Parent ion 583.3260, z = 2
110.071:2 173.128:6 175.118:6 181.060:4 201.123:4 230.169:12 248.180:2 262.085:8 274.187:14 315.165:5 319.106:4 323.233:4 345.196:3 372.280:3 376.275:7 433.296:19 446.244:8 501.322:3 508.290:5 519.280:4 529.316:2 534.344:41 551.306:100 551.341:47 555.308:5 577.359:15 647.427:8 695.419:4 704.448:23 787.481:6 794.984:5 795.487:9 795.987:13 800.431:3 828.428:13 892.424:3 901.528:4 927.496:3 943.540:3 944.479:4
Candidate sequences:
  TVNM(+15.99)GLTGK(+229.16): very high, 99%
PTMs: oxidation on M4 and a TMT 6/10/11-plex tag on K9
Elemental formula: C46[13C]4H89N12[15N]O16S
Calculated monoisotopic mass: 1164.6375 Da
Matched intensity: 32%
Bond coverage: 7 of 8
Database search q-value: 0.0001
Source protein: Acyl-CoA dehydrogenase family member 9 (ACAD9, A0ABI7WV24)
Location: 478-486
Protein's organism: Felis catus
Observed mass: 1164.637 Da
Marked peaks: {"173.128": "a2", "201.123": "b2", "230.169": "whole tag", "315.165": "b3", "319.106": "int NM(+15.99)G", "376.275": "y1", "433.296": "y2", "534.344": "y3", "647.427": "y4", "704.448": "y5", "787.481": "y6-CH4SO", "901.528": "y7-CH4SO"}

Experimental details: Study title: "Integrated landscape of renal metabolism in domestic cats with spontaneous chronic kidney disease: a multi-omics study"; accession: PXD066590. In terms of species, the sample is from Felis catus. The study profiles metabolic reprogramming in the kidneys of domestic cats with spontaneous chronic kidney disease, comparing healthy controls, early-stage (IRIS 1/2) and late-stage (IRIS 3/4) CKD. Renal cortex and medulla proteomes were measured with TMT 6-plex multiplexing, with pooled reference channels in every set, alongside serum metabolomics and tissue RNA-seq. Experimental condition: material: kidney cortex. Digestion enzyme: trypsin. The measurements were made on Orbitrap Fusion Lumos.